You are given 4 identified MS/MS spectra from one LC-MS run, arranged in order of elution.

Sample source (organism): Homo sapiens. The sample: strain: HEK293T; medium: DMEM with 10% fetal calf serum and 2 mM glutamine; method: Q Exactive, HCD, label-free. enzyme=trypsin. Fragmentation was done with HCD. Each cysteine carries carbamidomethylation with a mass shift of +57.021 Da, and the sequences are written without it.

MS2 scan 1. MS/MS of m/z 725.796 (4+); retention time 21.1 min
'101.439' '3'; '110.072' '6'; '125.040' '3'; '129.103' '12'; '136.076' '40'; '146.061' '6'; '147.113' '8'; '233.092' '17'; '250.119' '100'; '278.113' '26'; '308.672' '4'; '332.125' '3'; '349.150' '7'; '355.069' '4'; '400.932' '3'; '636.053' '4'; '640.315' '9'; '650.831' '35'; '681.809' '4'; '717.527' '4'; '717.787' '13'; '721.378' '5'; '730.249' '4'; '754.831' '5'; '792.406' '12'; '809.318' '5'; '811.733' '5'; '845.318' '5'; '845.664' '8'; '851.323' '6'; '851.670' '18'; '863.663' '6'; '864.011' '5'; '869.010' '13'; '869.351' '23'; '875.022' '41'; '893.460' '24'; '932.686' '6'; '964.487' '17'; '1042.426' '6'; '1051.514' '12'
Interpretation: NYAESDHSEDEDNDNNSATAEESTKK, 0.90
Stretches of unproven order: N1-Y2, E4-H7, S8-D12, N13-D14, E21-K25
Identified fragments: {"110.07": "immonium H", "129.10": "y1-H2O", "136.08": "immonium Y", "147.11": "y1", "250.12": "a2", "278.11": "b2", "332.13": "b3-NH3", "349.15": "b3", "640.32": "y12^2+", "721.38": "y6", "754.83": "y14^2+", "792.41": "y7", "875.02": "y24^3+", "893.46": "y8", "964.49": "y9", "1042.43": "y19^2+", "1051.51": "y10"}

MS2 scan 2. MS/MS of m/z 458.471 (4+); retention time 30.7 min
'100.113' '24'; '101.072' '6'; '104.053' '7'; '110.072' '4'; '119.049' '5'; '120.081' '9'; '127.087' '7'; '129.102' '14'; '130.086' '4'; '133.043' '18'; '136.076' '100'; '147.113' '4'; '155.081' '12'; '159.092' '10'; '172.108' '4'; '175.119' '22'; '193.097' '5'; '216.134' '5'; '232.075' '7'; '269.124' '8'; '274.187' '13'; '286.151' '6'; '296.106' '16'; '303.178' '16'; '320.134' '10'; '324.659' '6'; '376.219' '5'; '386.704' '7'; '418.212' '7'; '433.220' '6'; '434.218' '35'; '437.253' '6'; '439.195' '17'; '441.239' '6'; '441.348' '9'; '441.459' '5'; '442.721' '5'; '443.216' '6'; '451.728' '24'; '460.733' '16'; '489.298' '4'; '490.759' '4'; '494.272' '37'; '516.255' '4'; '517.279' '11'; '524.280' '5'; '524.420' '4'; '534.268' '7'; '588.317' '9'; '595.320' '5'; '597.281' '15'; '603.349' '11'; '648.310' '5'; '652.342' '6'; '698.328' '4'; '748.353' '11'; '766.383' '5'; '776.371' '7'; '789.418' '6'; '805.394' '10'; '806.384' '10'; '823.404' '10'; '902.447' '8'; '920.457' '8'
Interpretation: SKAMVACYPGNGTGYVR, 0.99
Stretches of unproven order: S1-K2, A3-M4
Identified fragments: {"104.05": "immonium M", "127.09": "int(PG-CO)", "133.04": "immonium C(cam)", "136.08": "immonium Y", "155.08": "int(PG)", "175.12": "y1", "216.13": "b2", "232.08": "int(AC)", "269.12": "int(PGN)", "274.19": "y2", "286.15": "b6-NH3^2+", "418.21": "b4", "437.25": "y3", "451.73": "y9-H2O^2+", "460.73": "y9^2+", "494.27": "y4", "517.28": "b5", "588.32": "b6", "595.32": "y5", "652.34": "y6", "698.33": "y13-H2O^2+", "748.35": "b7", "766.38": "y7", "805.39": "y8-H2O", "806.38": "y8-NH3", "823.40": "y8", "902.45": "y9-H2O", "920.46": "y9"}

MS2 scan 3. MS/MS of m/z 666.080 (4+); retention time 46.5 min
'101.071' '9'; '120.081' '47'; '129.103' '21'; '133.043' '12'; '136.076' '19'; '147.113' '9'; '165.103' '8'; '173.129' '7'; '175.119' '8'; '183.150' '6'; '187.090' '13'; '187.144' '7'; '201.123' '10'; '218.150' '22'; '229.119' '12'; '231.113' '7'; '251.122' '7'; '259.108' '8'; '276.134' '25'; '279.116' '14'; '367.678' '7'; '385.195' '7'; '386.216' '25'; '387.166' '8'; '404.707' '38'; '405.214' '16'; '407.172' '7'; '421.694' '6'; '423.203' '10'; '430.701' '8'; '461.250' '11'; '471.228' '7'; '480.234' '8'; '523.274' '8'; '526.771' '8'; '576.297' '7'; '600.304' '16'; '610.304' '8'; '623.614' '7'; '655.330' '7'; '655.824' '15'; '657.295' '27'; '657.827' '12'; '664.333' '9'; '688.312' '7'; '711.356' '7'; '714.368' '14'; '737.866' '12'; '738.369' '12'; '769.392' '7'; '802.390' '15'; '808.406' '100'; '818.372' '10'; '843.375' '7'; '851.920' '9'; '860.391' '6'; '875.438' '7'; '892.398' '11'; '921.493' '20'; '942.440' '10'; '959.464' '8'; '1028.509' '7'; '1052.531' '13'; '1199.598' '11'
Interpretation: QLKDNTCVVEFQFMLPTSHPNR, 0.99
Stretches of unproven order: Q1-C7, P20-N21
Identified fragments: {"101.07": "a1", "120.08": "immonium F", "133.04": "immonium C(cam)", "175.12": "y1", "201.12": "int(VE-CO)", "229.12": "int(VE)", "251.12": "int(FM-CO)", "276.13": "int(FQ)", "279.12": "int(FM)", "386.22": "y3", "404.71": "y7^2+", "407.17": "int(QFM)", "421.69": "b7-H2O^2+", "423.20": "int(FQF)", "430.70": "b7^2+", "461.25": "y8^2+", "471.23": "b8-H2O^2+", "480.23": "b8^2+", "523.27": "y4", "526.77": "y9^2+", "600.30": "y10^2+", "610.30": "y5", "655.33": "y11-H2O^2+", "655.82": "y11-NH3^2+", "664.33": "y11^2+", "711.36": "y6", "737.87": "y12^2+", "738.37": "y12^2+ isotope", "802.39": "y13^2+", "808.41": "y7", "843.38": "b7-NH3", "851.92": "y14^2+", "860.39": "b7", "921.49": "y8", "942.44": "b8-NH3", "959.46": "b8", "1052.53": "y9", "1199.60": "y10"}

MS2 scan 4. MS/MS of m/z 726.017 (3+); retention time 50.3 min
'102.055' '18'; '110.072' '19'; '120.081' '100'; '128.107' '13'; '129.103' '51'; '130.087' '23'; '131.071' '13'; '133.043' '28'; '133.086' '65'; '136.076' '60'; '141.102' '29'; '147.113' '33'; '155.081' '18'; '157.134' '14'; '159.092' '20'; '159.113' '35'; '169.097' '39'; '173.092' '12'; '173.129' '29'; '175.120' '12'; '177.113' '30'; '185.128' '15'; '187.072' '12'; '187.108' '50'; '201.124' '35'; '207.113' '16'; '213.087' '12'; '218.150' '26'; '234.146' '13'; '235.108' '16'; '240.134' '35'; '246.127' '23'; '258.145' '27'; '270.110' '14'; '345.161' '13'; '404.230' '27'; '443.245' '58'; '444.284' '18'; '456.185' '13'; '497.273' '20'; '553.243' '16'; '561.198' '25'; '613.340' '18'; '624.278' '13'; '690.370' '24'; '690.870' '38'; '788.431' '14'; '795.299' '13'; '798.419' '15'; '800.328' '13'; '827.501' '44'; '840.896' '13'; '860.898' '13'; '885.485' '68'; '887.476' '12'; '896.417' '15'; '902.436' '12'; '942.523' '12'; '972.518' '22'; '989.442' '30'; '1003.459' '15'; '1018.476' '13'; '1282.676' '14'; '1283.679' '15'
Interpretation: SVAPAAPTSCDFSPGDLVWAK, 0.90
Stretches of unproven order: S1-V2, P4-A6, P7-F12, G15-V18
Identified fragments: {"120.08": "immonium F", "129.10": "y1-H2O", "130.09": "y1-NH3", "133.04": "immonium C(cam)", "147.11": "y1", "155.08": "int(PG)", "159.09": "immonium W", "159.11": "a2", "169.10": "b2-H2O", "187.11": "b2", "201.12": "y2-NH3", "207.11": "int(FS-CO)", "218.15": "y2", "235.11": "int(FS)", "240.13": "b3-H2O", "258.15": "b3", "270.11": "int(PGD)", "404.23": "y3", "443.25": "y8^2+", "497.27": "b6", "561.20": "int(PTSCD)", "788.43": "y7", "885.49": "y8", "972.52": "y9"}